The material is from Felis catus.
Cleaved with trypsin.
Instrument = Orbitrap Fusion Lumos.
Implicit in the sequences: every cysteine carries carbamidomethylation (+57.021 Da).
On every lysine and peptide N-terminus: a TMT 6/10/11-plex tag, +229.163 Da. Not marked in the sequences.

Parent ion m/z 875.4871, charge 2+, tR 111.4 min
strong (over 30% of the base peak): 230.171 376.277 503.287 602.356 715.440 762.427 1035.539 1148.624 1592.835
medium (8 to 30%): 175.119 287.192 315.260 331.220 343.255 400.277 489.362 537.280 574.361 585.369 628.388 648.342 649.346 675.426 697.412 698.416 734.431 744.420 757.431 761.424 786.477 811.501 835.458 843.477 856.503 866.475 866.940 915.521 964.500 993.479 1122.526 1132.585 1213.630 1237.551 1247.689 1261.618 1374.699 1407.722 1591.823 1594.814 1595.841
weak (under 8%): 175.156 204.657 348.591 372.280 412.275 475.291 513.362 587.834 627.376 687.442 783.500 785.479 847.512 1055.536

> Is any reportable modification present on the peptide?
No.

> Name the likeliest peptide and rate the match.
LCVIAECGELK
Estimated confidence: 99%

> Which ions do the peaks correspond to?
y1: 376.277
y2: 489.362
y4: 675.426
y5: 835.458
y6: 964.500
y7: 1035.539
y8: 1148.624
y9: 1247.689
y10: 1407.722
b1: 343.255
b2: 503.287
b3: 602.356
b4: 715.440
b5: 786.477
b6: 915.521
b9: 1261.618
b10: 1374.699
a1: 315.260
a2: 475.291
a3: 574.361
a4: 687.442
intact tag: 230.171

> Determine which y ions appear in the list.
y1, y2, y4, y5, y6, y7, y8, y9 and y10.

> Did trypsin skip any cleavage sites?
No missed cleavages.

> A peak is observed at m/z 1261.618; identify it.
Ion b9 is the peak at m/z 1261.618: the first 9 residues (LCVIAECGE), charge 1+.

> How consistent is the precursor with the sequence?
The error is +1.5 ppm relative to the theoretical m/z of 875.4858.